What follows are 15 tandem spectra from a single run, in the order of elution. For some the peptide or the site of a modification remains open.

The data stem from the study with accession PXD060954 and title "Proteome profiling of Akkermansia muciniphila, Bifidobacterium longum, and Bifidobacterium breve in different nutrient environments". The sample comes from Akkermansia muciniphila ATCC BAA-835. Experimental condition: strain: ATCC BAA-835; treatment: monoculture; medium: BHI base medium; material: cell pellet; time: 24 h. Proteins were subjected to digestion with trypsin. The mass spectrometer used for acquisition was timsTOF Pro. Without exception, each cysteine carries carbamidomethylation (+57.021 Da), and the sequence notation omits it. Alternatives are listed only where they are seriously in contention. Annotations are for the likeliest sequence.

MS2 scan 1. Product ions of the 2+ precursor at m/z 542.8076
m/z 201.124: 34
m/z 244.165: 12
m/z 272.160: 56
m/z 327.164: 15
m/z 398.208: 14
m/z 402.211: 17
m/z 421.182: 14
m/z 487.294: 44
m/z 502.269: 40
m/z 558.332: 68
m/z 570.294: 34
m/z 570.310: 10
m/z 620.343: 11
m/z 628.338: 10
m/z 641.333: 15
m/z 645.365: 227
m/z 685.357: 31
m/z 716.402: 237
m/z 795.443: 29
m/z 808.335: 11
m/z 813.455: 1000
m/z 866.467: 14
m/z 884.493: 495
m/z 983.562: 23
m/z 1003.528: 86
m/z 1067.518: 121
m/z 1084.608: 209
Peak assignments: y2 244.165, y4 487.294, y5 558.332, y6 645.365, y7 716.402, y8 813.455, y9 884.493, y10 983.562, b2 201.124, b3 272.160, b8 685.357, y6-NH3 628.338, y8-H2O 795.443, parent 1084.608, internal APAS 327.164, internal SASR 402.211, internal PASASR 570.294
Interpretation: TVAPASASRPK (99%)
Modifications: none | Theoretical neutral mass: 1083.6037 Da | Backbone bonds with an ion: 9 of 10 | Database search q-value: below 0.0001

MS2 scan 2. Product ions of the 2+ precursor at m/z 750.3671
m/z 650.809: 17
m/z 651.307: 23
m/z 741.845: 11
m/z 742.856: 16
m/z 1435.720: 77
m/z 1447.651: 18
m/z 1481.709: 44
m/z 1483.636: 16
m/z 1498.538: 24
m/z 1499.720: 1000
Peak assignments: parent-NH3^2 741.845, parent 1499.720
Interpretation: HAAETGQM[+15.9949]EQLIR (60%)

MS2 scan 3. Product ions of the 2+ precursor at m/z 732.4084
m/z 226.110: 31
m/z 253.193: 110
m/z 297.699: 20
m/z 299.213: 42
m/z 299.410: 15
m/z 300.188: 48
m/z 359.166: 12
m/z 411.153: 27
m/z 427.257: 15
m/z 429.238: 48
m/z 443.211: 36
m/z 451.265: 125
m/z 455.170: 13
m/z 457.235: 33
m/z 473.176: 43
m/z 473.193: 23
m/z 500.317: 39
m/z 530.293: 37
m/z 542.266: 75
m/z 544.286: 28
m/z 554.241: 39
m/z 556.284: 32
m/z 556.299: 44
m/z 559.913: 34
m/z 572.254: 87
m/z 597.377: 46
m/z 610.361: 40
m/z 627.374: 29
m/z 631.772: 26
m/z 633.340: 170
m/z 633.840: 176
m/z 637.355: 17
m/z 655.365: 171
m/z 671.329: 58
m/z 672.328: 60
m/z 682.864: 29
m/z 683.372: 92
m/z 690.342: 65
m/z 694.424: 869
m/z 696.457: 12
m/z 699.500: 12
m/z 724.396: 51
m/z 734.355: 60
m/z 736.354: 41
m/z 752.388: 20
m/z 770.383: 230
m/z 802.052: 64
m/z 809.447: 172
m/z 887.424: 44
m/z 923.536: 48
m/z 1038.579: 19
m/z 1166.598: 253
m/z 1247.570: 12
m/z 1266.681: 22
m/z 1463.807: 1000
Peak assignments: y5 500.317, y6 597.377, y7 694.424, y8 809.447, y11 1166.598, y12^2 633.340, y13^2 682.864, b4 427.257, b6 655.365, b7 770.383, b6-H2O 637.355, b7-H2O 752.388, parent 1463.807, internal VVED 443.211, internal PPAGK 451.265, y12^2 13C 633.840
Interpretation: VVVEDLDPPAGKPK (99%)
Modifications: none | Theoretical neutral mass: 1462.8031 Da | Backbone bonds with an ion: 8 of 13 | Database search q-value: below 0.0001

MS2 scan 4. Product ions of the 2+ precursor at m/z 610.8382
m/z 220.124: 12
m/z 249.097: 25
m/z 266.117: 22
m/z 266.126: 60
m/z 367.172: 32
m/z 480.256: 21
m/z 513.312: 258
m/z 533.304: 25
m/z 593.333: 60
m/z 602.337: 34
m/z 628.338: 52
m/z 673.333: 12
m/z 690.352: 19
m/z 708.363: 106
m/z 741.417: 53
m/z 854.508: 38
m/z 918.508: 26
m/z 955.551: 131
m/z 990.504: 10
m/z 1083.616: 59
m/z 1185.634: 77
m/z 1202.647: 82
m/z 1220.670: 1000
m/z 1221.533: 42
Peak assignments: y4 513.312, y5 628.338, y6 741.417, y7 854.508, y8 955.551, y9 1083.616, b2 266.126, b3 367.172, b4 480.256, b5 593.333, b6 708.363, b8 918.508, y9-H2O^2 533.304, b2-NH3 249.097, b6-H2O 690.352, parent-NH3^2 602.337, parent 1220.670
Interpretation: HQTLIDPLQR (99%)
Modifications: none | Theoretical neutral mass: 1219.6673 Da | Backbone bonds with an ion: 7 of 9 | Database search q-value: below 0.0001

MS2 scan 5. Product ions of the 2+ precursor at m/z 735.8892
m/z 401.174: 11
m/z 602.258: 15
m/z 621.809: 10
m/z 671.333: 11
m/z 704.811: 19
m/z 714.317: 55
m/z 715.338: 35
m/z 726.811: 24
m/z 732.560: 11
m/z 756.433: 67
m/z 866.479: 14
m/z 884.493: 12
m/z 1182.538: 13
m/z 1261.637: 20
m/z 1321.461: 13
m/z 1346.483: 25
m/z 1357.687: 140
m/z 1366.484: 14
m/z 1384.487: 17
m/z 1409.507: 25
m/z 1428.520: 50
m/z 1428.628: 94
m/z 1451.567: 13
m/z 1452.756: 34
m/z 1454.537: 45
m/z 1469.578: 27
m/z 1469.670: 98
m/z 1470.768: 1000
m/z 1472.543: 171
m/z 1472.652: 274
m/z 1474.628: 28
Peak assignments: y7 756.433, y8 884.493, y13 1357.687, b7 715.338, y8-H2O 866.479, y12-H2O^2 621.809, parent 1470.768
Interpretation: IPTGSMQPSLNGIR (60%)

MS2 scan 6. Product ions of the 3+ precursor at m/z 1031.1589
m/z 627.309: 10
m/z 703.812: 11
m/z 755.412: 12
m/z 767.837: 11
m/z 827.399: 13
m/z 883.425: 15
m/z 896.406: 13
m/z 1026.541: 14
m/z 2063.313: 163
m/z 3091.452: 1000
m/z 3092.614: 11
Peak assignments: y12^2 767.837, b6 627.309, b9 883.425, parent 3091.452
Interpretation: AANLQEQAGGPPLNPVEMGYEHPDDWKK (60%)

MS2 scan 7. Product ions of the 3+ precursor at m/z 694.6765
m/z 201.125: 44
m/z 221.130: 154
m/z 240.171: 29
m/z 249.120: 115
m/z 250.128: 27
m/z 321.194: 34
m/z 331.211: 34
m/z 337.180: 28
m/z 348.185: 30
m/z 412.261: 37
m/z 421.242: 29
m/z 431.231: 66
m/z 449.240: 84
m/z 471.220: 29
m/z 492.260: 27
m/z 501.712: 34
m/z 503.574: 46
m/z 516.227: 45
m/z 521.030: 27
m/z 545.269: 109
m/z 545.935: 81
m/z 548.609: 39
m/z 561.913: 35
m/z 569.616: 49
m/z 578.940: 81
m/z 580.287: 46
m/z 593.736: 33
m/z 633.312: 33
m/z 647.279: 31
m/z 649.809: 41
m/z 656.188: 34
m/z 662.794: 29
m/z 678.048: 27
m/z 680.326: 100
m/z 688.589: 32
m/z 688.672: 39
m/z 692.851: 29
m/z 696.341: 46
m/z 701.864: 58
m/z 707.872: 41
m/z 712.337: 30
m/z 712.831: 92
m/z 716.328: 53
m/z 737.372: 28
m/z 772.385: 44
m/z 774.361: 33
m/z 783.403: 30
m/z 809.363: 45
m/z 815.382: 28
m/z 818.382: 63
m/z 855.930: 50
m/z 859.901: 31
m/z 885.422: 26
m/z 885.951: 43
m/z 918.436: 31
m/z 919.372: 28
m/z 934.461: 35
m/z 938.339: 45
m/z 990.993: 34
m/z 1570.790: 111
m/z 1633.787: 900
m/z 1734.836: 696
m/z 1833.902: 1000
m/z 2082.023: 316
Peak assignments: y4 492.260, y6 680.326, y7 809.363, y11^2 662.794, y12^2 712.337, y14 1633.787, y15 1734.836, y16 1833.902, y17^2 990.993, b2 249.120, b3 348.185, b4 449.240, b12^2 701.864, b4-H2O 431.231, b12-H2O^2 692.851, a2 221.130, a4 421.242, parent-H2O^3 688.672, parent 2082.023, internal EEKE 516.227
Interpretation: TFVTPLVEEKEEGMAM[+15.9949]VR (90%); or TFVTPLVEEKEEGM[+15.9949]AMVR (5%)
Modifications: oxidation on M16 | Theoretical neutral mass: 2081.0173 Da | Backbone bonds with an ion: 9 of 17 | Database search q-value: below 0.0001

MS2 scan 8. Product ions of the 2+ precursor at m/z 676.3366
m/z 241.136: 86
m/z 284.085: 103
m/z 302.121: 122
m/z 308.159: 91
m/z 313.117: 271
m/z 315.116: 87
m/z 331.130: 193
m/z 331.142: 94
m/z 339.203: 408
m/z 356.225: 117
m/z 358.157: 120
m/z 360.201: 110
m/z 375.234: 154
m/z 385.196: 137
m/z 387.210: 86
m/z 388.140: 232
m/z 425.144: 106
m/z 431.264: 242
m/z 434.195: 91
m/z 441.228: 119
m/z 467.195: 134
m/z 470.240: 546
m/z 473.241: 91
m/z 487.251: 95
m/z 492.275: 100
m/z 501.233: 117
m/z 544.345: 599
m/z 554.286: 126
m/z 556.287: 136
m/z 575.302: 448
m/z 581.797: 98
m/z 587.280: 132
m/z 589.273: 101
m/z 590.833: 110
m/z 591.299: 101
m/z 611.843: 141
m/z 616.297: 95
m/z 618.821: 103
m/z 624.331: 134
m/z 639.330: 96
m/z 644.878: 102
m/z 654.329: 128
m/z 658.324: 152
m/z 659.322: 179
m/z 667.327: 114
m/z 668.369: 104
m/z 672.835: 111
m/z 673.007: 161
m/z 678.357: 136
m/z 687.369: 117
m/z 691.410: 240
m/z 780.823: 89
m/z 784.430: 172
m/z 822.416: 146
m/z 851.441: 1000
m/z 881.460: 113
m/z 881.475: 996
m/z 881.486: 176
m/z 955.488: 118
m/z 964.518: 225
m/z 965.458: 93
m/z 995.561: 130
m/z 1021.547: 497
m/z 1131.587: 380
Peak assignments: y4 431.264, y5 544.345, y6 691.410, y7 851.441, y8 964.518, y9 1021.547, y10^2 575.302, y11^2 618.821, b3 331.130, b4 388.140, b5 501.233, y3-H2O 356.225, b3-H2O 313.117, parent-H2O^2 667.327, internal GIC 331.142
Interpretation: DSQGICFIGQVK (99%)
Modifications: only the fixed ones | Theoretical neutral mass: 1350.6602 Da | Backbone bonds with an ion: 8 of 11 | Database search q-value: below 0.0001

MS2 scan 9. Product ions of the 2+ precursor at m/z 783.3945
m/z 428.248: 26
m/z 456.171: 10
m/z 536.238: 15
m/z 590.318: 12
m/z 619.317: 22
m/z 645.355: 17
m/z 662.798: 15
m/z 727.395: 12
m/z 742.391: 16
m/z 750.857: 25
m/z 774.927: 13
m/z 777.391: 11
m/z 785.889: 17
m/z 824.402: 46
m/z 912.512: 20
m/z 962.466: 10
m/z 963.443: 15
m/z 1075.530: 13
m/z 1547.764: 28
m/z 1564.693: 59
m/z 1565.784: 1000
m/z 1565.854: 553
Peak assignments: y8 824.402, b4 428.248, b6 742.391, parent 1565.784
Interpretation: KAIDQWGFGMASVR (60%)

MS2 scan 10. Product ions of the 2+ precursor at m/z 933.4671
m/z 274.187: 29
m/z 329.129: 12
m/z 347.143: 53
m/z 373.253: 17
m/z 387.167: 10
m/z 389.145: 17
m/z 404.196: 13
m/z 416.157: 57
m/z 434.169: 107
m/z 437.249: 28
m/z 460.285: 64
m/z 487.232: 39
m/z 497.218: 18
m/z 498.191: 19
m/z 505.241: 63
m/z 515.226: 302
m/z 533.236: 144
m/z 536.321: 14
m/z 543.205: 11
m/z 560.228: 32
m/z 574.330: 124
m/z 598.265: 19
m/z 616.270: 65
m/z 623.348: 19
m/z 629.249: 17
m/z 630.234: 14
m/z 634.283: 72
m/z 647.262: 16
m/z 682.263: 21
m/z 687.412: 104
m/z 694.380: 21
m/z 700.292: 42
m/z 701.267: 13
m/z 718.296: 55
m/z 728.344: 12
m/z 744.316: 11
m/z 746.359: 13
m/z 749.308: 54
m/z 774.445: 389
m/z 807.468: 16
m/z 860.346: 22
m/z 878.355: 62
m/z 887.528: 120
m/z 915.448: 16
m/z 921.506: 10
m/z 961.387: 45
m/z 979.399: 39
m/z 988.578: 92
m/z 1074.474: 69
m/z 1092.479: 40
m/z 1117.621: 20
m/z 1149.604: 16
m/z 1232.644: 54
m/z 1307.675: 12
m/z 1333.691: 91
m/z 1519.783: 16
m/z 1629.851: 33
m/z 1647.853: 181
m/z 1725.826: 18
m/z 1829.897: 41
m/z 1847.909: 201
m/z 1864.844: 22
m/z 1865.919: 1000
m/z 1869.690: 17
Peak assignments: y2 274.187, y3 373.253, y4 460.285, y5 574.330, y6 687.412, y7 774.445, y8 887.528, y9 988.578, y10 1117.621, y11 1232.644, y12 1333.691, y14 1519.783, y15 1647.853, b4 434.169, b5 533.236, b6 634.283, b7 749.308, b8 878.355, b9 979.399, b10 1092.479, y15-H2O 1629.851, b3-H2O 329.129, b4-H2O 416.157, b5-H2O 515.226, b6-H2O 616.270, b8-H2O 860.346, b9-H2O 961.387, b10-H2O 1074.474, a5 505.241, parent 1865.919
Interpretation: SMQSVTDETISLNSVVR (99%)
Modifications: none | Theoretical neutral mass: 1864.9200 Da | Backbone bonds with an ion: 14 of 16 | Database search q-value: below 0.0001

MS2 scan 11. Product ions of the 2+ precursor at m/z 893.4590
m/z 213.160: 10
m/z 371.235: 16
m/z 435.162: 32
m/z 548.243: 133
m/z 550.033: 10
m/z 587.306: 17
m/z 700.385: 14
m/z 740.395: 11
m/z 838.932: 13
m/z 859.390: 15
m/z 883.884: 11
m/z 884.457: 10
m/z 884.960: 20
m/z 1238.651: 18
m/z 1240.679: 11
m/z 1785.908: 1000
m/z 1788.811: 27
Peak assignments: y3 371.235, y5 587.306, y6 700.385, y11 1238.651, b4 435.162, b5 548.243, b8 859.390, parent-H2O^2 884.457, parent-NH3^2 884.960, parent 1785.908
Interpretation: [-17.0265]-QAHDIPVDNIISEPVR (90%)
Modifications: cyclisation to pyroglutamate on the N-terminus | Theoretical neutral mass: 1784.9057 Da | Backbone bonds with an ion: 6 of 15 | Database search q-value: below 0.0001

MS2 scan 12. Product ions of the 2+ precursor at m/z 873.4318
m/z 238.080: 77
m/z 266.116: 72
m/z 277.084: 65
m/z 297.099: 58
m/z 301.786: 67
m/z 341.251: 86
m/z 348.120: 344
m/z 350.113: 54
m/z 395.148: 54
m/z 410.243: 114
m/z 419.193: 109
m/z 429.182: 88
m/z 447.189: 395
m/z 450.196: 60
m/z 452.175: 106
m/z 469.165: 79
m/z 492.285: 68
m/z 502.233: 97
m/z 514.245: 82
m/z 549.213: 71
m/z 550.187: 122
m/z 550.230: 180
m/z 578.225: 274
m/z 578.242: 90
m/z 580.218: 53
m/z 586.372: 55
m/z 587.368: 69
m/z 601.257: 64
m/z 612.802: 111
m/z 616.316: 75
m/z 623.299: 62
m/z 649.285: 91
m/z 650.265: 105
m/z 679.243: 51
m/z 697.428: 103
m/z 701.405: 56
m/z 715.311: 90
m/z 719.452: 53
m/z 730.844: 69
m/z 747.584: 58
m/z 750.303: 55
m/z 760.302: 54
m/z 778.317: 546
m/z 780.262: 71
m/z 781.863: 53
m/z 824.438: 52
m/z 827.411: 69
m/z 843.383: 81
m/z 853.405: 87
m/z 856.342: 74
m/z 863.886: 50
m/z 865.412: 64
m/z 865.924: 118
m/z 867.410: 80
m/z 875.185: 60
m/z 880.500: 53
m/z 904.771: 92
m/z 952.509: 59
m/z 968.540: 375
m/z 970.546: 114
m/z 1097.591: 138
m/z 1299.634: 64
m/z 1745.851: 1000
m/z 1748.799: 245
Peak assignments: y5 586.372, y9 968.540, y10 1097.591, b2 277.084, b3 348.120, b4 447.189, b5 578.225, b7 778.317, b4-H2O 429.182, b7-H2O 760.302, a4 419.193, a5 550.230, parent 1745.851
Interpretation: M[+15.9949]EAVMAEPDAVNALIR (90%)
Modifications: oxidation on M1 | Theoretical neutral mass: 1744.8488 Da | Backbone bonds with an ion: 7 of 15 | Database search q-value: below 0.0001

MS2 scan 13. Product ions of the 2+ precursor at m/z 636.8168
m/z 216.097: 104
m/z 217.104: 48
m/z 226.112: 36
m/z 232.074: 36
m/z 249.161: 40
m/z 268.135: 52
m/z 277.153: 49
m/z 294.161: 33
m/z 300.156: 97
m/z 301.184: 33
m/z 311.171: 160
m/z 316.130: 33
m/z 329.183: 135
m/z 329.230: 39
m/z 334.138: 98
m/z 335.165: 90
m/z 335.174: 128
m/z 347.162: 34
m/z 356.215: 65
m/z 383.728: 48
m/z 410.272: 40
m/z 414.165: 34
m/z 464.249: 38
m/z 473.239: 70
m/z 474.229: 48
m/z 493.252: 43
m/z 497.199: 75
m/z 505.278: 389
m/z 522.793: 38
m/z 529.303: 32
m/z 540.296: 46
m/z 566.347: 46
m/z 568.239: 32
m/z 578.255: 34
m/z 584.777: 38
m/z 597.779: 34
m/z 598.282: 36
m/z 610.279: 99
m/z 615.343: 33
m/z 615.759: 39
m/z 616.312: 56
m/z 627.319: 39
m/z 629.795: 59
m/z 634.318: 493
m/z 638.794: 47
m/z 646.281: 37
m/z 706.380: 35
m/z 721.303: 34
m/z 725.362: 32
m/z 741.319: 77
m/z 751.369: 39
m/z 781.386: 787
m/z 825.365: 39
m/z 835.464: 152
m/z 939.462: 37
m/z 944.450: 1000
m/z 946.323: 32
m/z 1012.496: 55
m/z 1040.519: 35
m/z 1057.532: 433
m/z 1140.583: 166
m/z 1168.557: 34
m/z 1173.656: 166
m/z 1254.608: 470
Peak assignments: y3 335.174, y5 505.278, y6 634.318, y7 781.386, y8 944.450, y9 1057.532, b2 216.097, b3 329.183, y6-H2O 616.312, b3-H2O 311.171, b4-H2O 474.229, a3 301.184, internal LY 277.153, internal EGI 300.156, internal FEG-H2O 316.130, internal FEG 334.138, internal YFEG 497.199
Interpretation: NTLYFEGIMGK (99%)
Modifications: none | Theoretical neutral mass: 1271.6220 Da | Backbone bonds with an ion: 6 of 10 | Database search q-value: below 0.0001

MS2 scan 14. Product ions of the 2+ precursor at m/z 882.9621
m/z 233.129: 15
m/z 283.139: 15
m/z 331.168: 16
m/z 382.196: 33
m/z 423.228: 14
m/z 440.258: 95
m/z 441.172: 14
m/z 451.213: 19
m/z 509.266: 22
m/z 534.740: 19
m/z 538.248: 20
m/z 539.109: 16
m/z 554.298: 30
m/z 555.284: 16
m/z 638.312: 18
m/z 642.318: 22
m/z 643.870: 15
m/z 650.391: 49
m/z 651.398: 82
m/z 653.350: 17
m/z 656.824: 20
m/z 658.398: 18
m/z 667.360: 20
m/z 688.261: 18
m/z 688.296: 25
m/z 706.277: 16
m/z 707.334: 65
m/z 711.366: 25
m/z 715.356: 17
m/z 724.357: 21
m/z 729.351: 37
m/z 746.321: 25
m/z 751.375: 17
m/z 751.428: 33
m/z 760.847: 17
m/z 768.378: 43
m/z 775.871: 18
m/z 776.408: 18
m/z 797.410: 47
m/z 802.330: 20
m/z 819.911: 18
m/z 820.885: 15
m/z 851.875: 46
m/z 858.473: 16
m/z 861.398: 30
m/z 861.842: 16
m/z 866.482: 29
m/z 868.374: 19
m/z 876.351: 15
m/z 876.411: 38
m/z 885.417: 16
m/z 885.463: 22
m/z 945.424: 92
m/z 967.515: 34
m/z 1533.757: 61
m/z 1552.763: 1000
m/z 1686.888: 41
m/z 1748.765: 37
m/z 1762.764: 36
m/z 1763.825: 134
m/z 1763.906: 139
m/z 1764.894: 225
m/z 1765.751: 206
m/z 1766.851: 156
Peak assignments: y4 440.258, y6 650.391, y7 751.428, y8 866.482, y14 1552.763, b6 667.360, y4-NH3 423.228, y14-NH3^2 768.378
Interpretation: LVPEDLTMDTPLPPAR (90%)
Modifications: none | Theoretical neutral mass: 1763.9128 Da | Backbone bonds with an ion: 6 of 15 | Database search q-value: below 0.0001

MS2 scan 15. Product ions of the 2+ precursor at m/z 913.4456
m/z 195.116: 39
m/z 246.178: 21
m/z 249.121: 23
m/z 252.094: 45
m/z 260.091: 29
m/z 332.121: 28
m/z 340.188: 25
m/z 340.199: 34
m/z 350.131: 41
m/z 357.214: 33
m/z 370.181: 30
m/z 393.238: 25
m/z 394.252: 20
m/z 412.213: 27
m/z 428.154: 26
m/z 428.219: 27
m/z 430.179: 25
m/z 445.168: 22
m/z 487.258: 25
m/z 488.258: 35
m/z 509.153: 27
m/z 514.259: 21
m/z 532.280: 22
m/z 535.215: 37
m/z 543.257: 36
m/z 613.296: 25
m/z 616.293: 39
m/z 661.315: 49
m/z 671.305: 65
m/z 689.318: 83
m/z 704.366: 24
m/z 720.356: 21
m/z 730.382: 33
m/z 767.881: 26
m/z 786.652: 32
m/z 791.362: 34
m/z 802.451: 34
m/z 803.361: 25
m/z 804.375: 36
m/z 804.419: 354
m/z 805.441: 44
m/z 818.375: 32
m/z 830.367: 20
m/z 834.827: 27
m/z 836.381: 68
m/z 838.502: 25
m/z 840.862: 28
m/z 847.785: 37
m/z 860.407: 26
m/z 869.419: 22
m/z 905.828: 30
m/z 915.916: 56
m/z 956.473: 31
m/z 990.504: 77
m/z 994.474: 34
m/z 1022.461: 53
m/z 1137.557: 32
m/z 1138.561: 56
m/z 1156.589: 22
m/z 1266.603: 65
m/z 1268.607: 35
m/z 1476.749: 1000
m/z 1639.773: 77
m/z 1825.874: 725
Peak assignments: y2 246.178, y7 804.419, y8 990.504, y9 1137.557, y10 1266.603, y12 1476.749, b3 350.131, b6 689.318, b7 836.381, b8 1022.461, b3-H2O 332.121, b6-H2O 671.305, b7-H2O 818.375, a6 661.315, parent 1825.874, internal PLE 340.188
Interpretation: EGYPLEFWPEGQFVK (90%)
Modifications: none | Theoretical neutral mass: 1824.8723 Da | Backbone bonds with an ion: 6 of 14 | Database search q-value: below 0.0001